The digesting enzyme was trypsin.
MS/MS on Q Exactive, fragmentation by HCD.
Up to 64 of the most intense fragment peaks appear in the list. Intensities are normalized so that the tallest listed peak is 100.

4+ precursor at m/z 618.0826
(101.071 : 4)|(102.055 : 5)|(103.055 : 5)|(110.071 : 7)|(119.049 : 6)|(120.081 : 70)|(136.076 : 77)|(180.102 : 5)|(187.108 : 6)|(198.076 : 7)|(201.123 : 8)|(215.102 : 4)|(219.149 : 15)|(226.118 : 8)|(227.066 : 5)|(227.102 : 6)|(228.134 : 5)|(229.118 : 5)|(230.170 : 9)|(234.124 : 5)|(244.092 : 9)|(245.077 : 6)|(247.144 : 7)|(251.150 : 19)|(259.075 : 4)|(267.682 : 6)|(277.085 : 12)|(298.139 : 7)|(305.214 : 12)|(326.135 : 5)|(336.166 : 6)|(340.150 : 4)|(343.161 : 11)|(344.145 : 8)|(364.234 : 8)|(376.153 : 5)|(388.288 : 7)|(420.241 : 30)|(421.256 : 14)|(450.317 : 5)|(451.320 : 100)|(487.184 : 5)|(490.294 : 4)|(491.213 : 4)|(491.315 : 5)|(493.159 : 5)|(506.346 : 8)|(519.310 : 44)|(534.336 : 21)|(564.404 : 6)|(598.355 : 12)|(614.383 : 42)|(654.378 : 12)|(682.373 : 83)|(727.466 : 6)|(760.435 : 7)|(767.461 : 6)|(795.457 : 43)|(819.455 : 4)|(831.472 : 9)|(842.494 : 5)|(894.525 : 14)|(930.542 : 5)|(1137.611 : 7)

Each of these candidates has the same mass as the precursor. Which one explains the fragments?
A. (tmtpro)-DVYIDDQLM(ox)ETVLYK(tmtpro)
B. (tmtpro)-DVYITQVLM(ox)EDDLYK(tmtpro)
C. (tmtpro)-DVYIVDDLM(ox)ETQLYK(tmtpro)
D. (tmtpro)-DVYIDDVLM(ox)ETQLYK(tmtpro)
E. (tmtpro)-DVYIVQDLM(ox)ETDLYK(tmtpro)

Selected: E, (tmtpro)-DVYIVQDLM(ox)ETDLYK(tmtpro). Looking at matched b and y ions, we get 8 for A, 9 for B, 9 for C, 8 for D and 11 for E.

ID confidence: secure
Assignments:
m/z 451.320: y1
m/z 614.383: y2
m/z 727.466: y3
m/z 364.234: y3^2+
m/z 842.494: y4
m/z 420.241: b1
m/z 519.310: b2
m/z 682.373: b3
m/z 795.457: b4
m/z 894.525: b5
m/z 1137.611: b7
m/z 491.315: a2
m/z 654.378: a3
m/z 767.461: a4
m/z 201.123: int. DL-28
m/z 228.134: int. VQ
m/z 229.118: int. DL
m/z 244.092: int. QD
m/z 259.075: int. M(ox)E-18
m/z 277.085: int. M(ox)E
m/z 343.161: int. VQD
m/z 376.153: int. DLM(ox)
m/z 491.213: int. LM(ox)ET
m/z 493.159: int. M(ox)ETD
m/z 101.071: Q immonium
m/z 102.055: E immonium
m/z 136.076: Y immonium
m/z 305.214: whole tag